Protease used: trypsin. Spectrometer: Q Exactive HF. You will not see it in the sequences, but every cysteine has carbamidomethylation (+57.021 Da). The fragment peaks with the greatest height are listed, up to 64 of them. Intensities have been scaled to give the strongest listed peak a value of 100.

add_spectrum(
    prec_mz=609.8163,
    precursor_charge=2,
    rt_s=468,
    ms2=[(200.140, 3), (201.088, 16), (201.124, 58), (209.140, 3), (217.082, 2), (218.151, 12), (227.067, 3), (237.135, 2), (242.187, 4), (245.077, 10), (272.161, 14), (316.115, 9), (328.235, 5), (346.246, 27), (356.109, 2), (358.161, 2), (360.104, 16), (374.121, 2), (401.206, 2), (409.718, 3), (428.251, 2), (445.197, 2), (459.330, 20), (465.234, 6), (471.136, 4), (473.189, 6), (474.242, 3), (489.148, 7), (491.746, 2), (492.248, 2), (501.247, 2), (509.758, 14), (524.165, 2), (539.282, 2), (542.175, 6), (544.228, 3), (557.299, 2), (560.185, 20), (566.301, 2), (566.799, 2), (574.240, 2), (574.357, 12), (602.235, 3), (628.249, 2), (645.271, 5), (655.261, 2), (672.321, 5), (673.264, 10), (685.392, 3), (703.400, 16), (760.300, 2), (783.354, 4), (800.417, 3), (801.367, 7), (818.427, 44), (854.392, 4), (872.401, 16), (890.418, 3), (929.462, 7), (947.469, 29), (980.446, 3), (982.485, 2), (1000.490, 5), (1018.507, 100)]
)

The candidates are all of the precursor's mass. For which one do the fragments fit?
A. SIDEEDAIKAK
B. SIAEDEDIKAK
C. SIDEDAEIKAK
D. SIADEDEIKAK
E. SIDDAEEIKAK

The answer is B, SIAEDEDIKAK. In terms of matched b and y ions, the counts are 11 for A, 18 for B, 10 for C, 13 for D and 9 for E.

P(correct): 0.99
Marked peaks:
m/z 200.14: y2-H2O
m/z 201.09: AE internal
m/z 201.12: b2
m/z 217.08: ED-CO internal
m/z 218.15: y2
m/z 227.07: ED-H2O internal
m/z 242.19: IK internal
m/z 245.08: ED internal
m/z 272.16: b3
m/z 316.12: AED internal
m/z 328.24: y3-H2O
m/z 346.25: y3
m/z 356.11: EDE-H2O internal
m/z 358.16: EDI internal
m/z 360.10: DED internal
m/z 374.12: EDE internal
m/z 401.21: b4
m/z 409.72: y7²⁺
m/z 428.25: DIKA internal
m/z 459.33: y4
m/z 465.23: y8-H2O²⁺
m/z 473.19: DEDI internal
m/z 474.24: y8²⁺
m/z 489.15: EDED internal
m/z 501.25: b9²⁺
m/z 509.76: y9²⁺
m/z 557.30: y10-H2O²⁺
m/z 566.30: y10²⁺
m/z 566.80: y10²⁺ isotope
m/z 574.36: y5
m/z 645.27: b6
m/z 685.39: y6-H2O
m/z 703.40: y6
m/z 760.30: b7
m/z 800.42: y7-H2O
m/z 818.43: y7
m/z 929.46: y8-H2O
m/z 947.47: y8
m/z 1000.49: y9-H2O
m/z 1018.51: y9